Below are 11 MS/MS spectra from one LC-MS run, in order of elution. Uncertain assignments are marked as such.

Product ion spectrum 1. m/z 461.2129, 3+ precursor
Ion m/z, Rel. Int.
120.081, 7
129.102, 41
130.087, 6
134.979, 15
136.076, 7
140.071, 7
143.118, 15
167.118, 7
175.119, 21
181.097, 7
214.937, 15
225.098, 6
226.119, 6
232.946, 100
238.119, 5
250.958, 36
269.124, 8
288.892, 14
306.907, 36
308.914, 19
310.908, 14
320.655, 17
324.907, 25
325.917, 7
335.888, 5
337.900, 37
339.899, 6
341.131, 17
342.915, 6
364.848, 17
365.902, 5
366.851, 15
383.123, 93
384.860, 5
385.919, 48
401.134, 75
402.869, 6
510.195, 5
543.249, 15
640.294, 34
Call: no confident match
Measured neutral mass: 1380.617 Da

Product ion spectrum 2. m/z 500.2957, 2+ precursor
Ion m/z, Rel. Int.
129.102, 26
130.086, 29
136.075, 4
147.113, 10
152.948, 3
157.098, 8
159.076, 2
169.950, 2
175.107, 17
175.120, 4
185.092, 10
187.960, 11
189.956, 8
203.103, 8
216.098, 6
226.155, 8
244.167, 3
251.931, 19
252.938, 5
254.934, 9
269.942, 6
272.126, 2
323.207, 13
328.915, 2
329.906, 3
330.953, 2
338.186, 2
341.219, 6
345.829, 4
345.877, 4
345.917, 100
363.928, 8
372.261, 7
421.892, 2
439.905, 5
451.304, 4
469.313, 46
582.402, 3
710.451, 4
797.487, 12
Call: TTSGALPPKK
Confidence: 0.95
Other possibilities: none close
Molecular formula: C44H78N12O14
Calculated mass: 998.5760 Da
Matched intensity: 46%
Bond coverage: 6 of 9
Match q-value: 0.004
Organism: Treponema denticola
Measured neutral mass: 998.577 Da
Stretches of unproven order: G4-A5, P8-K9
Assignments: 469.313 (y(4)); 130.086 (y(1)-17); 129.102 (y(1)-18); 175.107 (a(2)); 323.207 (internal-PPK); 797.487 (y(8)); 185.092 (b(2)-18); 147.113 (y(1)); 203.103 (b(2)); 372.261 (y(3)); 216.098 (internal-SGA); 710.451 (y(7)); 451.304 (y(4)-18); 582.402 (y(5)); 272.126 (b(3)-18)

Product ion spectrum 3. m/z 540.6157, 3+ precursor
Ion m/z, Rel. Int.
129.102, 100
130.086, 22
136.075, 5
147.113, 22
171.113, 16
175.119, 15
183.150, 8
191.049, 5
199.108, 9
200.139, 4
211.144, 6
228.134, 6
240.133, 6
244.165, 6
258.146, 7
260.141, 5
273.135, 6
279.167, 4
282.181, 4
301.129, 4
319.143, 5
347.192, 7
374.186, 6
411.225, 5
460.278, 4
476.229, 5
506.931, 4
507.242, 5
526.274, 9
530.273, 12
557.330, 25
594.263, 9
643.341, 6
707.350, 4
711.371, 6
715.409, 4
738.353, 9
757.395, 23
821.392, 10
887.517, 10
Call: not identified
Measured neutral mass: 1618.825 Da

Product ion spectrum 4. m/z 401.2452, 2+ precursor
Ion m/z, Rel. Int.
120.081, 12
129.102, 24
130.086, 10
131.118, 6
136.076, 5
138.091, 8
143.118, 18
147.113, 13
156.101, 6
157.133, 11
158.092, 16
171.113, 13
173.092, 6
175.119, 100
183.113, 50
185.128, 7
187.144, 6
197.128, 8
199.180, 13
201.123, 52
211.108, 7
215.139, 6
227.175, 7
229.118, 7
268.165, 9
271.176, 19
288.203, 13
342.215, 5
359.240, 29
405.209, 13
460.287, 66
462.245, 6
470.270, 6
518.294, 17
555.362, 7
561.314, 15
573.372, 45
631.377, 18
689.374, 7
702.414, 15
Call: VALLTER
Confidence: 0.90
Other possibilities: EVLTAIR 0.10
Molecular formula: C35H64N10O11
Calculated mass: 800.4756 Da
Matched intensity: 30%
Bond coverage: 5 of 6
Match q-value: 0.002
Organism: Treponema denticola
Measured neutral mass: 800.476 Da
Stretches of unproven order: T5-E6
Assignments, assuming the first: 175.119 (y(1)); 143.118 (a(2)); 631.377 (y(5)); 518.294 (y(4)); 158.092 (y(1)-17); 702.414 (y(6)); 405.209 (y(3)); 171.113 (b(2))

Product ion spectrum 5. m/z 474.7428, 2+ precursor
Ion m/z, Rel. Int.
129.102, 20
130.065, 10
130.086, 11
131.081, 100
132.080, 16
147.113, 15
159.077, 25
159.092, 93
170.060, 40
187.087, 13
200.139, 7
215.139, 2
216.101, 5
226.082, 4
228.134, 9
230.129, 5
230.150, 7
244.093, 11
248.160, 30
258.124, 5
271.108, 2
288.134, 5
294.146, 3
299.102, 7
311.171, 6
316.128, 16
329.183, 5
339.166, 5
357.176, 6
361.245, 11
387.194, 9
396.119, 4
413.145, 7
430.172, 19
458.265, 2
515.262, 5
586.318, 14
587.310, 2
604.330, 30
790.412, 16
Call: SAWENLTK
Confidence: 0.90
Other possibilities: none close
Molecular formula: C42H65N11O14
Calculated mass: 947.4712 Da
Matched intensity: 81%
Bond coverage: 5 of 7
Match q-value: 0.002
Organism: Treponema denticola
Measured neutral mass: 947.471 Da
Stretches of unproven order: S1-A2, E4-N5
Assignments: 131.081 (a(2)); 159.092 (immonium W); 604.330 (y(5)); 248.160 (y(2)); 159.077 (b(2)); 129.102 (y(1)-18); 430.172 (internal-WEN); 316.128 (internal-WE); 790.412 (y(6)); 147.113 (y(1)); 586.318 (y(5)-18); 361.245 (y(3)); 244.093 (internal-EN); 130.086 (y(1)-17); 387.194 (y(6)-17^2+); 228.134 (internal-NL); 230.150 (y(2)-18); 200.139 (internal-NL-28); 357.176 (internal-ENL); 311.171 (internal-NLT-18); 258.124 (internal-AW); 230.129 (internal-AW-28); 329.183 (internal-NLT); 288.134 (internal-WE-28); 339.166 (internal-ENL-18); 226.082 (internal-EN-18); 587.310 (y(5)-17); 458.265 (y(4)-17); 215.139 (internal-LT)

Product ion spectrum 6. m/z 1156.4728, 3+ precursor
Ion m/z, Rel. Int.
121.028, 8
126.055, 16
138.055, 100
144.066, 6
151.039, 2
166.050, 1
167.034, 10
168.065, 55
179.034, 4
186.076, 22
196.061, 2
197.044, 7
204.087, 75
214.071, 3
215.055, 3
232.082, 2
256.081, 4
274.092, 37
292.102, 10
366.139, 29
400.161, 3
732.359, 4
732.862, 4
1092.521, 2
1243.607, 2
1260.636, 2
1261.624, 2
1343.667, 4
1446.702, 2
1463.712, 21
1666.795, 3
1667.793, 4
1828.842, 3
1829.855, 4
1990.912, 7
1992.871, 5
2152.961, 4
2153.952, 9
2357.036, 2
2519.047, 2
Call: no reliable match
Measured neutral mass: 3466.397 Da

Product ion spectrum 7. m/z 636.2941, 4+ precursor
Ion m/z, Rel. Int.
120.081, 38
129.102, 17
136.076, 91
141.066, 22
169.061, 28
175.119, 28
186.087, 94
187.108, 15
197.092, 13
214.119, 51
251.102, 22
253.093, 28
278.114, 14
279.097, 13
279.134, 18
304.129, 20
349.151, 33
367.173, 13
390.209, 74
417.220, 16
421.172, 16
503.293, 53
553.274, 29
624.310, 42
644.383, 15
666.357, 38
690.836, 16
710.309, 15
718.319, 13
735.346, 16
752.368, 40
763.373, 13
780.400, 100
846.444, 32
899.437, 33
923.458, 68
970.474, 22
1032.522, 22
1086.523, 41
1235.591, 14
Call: TQHDVEVMTHEAGHAFQAYQSR
Confidence: 0.99
Other possibilities: none close
Molecular formula: C108H160N34O36S
Calculated mass: 2541.1455 Da
Matched intensity: 37%
Bond coverage: 11 of 21
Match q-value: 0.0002
Organism: Treponema denticola
Measured neutral mass: 2541.147 Da
Stretches of unproven order: T1-H3, D4-E6, V7-E11, A12-G13, Q20-S21
Assignments: 136.076 (immonium Y); 390.209 (y(3)); 624.310 (y(5)); 752.368 (y(6)); 120.081 (immonium F); 899.437 (y(7)); 553.274 (y(4)); 175.119 (y(1)); 970.474 (y(8)); 735.346 (y(6)-17); 710.309 (b(6)); 1235.591 (y(11)); 367.173 (b(3)); 718.319 (b(13)^2+)

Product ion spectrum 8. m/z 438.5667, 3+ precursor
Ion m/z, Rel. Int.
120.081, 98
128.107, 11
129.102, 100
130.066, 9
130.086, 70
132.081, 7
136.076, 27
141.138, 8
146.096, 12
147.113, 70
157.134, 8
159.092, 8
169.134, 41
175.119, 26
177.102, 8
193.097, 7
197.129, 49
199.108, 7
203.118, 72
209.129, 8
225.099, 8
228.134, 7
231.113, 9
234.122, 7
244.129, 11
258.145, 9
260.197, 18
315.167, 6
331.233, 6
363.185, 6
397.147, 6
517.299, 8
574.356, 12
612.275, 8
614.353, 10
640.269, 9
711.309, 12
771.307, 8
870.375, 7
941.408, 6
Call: none found
Measured neutral mass: 1312.678 Da

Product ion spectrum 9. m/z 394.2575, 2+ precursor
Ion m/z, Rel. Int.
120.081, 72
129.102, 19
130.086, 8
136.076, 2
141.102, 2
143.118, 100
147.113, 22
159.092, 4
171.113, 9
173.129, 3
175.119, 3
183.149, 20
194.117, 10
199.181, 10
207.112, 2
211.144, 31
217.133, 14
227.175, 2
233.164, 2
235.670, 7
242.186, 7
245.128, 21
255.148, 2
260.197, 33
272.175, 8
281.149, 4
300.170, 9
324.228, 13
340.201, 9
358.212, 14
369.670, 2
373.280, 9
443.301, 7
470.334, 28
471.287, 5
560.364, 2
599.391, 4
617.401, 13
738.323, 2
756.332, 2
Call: GIFPLLK
Confidence: 0.90
Other possibilities: none close
Molecular formula: C40H66N8O8
Calculated mass: 786.5004 Da
Matched intensity: 86%
Bond coverage: 5 of 6
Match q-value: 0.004
Organism: Treponema denticola
Measured neutral mass: 786.500 Da
Stretches of unproven order: G1-I2
Assignments: 143.118 (a(2)); 120.081 (immonium F); 260.197 (y(2)); 211.144 (internal-PL); 470.334 (y(4)); 147.113 (y(1)); 245.128 (internal-FP); 183.149 (internal-PL-28); 129.102 (y(1)-18); 358.212 (internal-IFP); 217.133 (internal-FP-28); 324.228 (internal-PLL); 617.401 (y(5)); 199.181 (internal-LL-28); 171.113 (b(2)); 300.170 (b(3)-18); 373.280 (y(3)); 130.086 (y(1)-17); 235.670 (y(4)^2+); 242.186 (y(2)-18); 227.175 (internal-LL)

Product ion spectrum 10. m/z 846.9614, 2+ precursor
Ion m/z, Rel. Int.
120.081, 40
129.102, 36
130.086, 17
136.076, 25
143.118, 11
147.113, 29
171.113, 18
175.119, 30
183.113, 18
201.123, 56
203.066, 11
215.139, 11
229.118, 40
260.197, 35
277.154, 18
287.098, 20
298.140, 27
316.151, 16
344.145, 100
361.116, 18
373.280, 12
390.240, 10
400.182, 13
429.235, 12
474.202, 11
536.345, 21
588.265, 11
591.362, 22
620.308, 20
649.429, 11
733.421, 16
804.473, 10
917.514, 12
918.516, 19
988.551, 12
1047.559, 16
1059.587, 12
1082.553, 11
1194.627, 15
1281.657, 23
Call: LGIQSFENAALLNFR
Confidence: 0.90
Other possibilities: none close
Molecular formula: C77H121N21O22
Calculated mass: 1691.8995 Da
Matched intensity: 21%
Bond coverage: 7 of 14
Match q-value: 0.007
Organism: Treponema denticola
Measured neutral mass: 1691.908 Da
Stretches of unproven order: L1-G2, I3-Q4, A9-F14
Assignments: 120.081 (immonium F); 175.119 (y(1)); 1281.657 (y(11)); 918.516 (y(8)); 171.113 (b(2)); 1047.559 (y(9)); 1194.627 (y(10)); 143.118 (a(2)); 804.473 (y(7))
Apparently also in the isolation window: IDDITSDGNILYILK (2+, m/z 846.96): 147.113 (y(1)); 229.118 (b(2)); 260.197 (y(2)); 344.145 (b(3)); 373.280 (y(3)); 536.345 (y(4)); 649.429 (y(5))

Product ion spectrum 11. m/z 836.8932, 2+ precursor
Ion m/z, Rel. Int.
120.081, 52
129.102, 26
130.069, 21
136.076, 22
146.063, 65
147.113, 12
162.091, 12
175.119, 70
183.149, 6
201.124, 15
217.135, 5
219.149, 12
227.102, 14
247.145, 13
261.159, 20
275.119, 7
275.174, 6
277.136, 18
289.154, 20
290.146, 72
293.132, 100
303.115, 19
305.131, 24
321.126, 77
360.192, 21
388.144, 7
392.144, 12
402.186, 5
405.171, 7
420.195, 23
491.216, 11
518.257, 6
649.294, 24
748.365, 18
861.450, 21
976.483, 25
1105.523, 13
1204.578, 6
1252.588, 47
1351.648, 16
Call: unassigned
Measured neutral mass: 1671.772 Da

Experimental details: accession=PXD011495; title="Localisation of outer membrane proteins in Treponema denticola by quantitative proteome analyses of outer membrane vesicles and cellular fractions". Organism(s): Treponema denticola ATCC 35405. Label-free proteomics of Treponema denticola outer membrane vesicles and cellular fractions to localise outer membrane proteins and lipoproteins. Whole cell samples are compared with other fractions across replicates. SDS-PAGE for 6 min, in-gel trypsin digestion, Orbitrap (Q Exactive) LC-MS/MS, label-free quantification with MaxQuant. Conditions of this sample: strain: ATCC 35405. Proteolysis was carried out with trypsin. Spectrometer: Q Exactive.